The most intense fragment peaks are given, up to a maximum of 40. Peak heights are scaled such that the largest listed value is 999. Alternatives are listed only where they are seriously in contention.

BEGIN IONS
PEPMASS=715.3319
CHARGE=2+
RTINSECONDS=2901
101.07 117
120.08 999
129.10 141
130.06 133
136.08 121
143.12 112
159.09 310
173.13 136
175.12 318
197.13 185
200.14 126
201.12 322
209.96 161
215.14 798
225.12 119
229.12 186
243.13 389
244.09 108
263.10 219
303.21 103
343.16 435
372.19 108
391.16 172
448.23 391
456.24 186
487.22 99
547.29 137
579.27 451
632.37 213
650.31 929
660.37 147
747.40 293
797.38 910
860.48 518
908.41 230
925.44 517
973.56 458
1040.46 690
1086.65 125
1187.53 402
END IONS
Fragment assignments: 101.07 imm Q; 120.08 imm F; 175.12 y1; 215.14 a2; 225.12 b2-H2O; 243.13 b2; 244.09 internal DQ; 263.10 internal FD; 372.19 b3-H2O; 391.16 internal FDQ; 448.23 y3; 487.22 b4-H2O; 579.27 y4; 650.31 y5; 797.38 y6; 908.41 y7-NH3; 925.44 y7; 1040.46 y8; 1187.53 y9
Sequence: ELFDQFAMC[+57.0215]IR, high
Modified residues: carbamidomethylation on C9
Chemical formula: C63H96N16O18S2
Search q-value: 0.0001
Source protein: Hexokinase (HXK, Q969A8)
Organism: Toxoplasma gondii
Observed mass: 1428.649 Da
Stretches of unproven order: E1-L2, C9-I10
Likely interfering peptide: DLNLLLDSLEKR, 2+, precursor 714.91. Ions: 229.12 b2; 303.21 y2; 343.16 b3; 456.24 b4; 632.37 y5; 747.40 y6; 860.48 y7; 973.56 y8; 1086.65 y9

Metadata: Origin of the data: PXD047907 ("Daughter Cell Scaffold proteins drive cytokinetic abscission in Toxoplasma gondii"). Species: Toxoplasma gondii GT1. Tachyzoite lysates immunoprecipitated with anti-HA (Protein A beads); inputs urea/trypsin digested, IPs digested with iST kit (Trypsin/LysC); nanoLC C18 90 min gradient on Q Exactive HF, DDA top20 HCD. Proteins were proteolysed with trypsin.